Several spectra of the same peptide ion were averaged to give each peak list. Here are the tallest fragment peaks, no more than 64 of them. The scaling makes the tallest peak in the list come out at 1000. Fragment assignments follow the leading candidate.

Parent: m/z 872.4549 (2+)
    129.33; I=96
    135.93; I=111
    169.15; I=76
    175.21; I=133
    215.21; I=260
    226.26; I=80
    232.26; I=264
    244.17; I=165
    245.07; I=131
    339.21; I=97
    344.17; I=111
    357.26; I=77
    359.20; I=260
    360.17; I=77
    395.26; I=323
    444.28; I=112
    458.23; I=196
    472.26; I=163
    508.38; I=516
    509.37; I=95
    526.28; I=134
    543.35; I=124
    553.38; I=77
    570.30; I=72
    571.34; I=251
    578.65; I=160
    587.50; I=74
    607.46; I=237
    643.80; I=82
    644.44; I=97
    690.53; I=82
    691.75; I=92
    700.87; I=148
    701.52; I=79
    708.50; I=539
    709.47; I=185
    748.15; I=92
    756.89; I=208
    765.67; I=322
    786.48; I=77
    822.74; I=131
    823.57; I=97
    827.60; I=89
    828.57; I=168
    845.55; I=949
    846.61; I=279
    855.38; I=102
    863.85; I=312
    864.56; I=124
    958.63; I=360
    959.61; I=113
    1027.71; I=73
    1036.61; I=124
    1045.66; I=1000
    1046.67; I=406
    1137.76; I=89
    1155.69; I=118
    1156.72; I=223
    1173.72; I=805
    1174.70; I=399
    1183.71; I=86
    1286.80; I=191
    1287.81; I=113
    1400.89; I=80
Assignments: 175.21 [y1] | 232.26 [y2] | 395.26 [y3] | 508.38 [y4] | 607.46 [y5] | 708.50 [y6] | 845.55 [y7] | 958.63 [y8] | 1045.66 [y9] | 1173.72 [y10] | 587.50 [y10 2+] | 1286.80 [y11] | 1400.89 [y12] | 700.87 [y12 2+] | 765.67 [y13 2+] | 215.21 [b2] | 344.17 [b3] | 458.23 [b4] | 571.34 [b5] | 786.48 [b7] | 1036.61 [b9] | 1137.76 [b10] | 690.53 [y6-H2O] | 827.60 [y7-H2O] | 828.57 [y7-NH3] | 1027.71 [y9-H2O] | 1155.69 [y10-H2O] | 1156.72 [y10-NH3] | 553.38 [b5-H2O] | 543.35 [a5] | 863.85 [precursor-H2O 2+] | 509.37 [y4 iso1] | 709.47 [y6 iso1] | 846.61 [y7 iso1] | 959.61 [y8 iso1] | 1046.67 [y9 iso1] | 1174.70 [y10 iso1] | 1287.81 [y11 iso1]
ID: VDENLQSLHTVLYGR
Probability correct: 99%
PTMs: none
Calculated mass: 1742.8951 Da
Cleavages seen: 13 of 14

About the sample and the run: Sample origin: Zea mays. Fragmentation mode: HCD. MS2 resolution: low (0.5 m/z tolerance).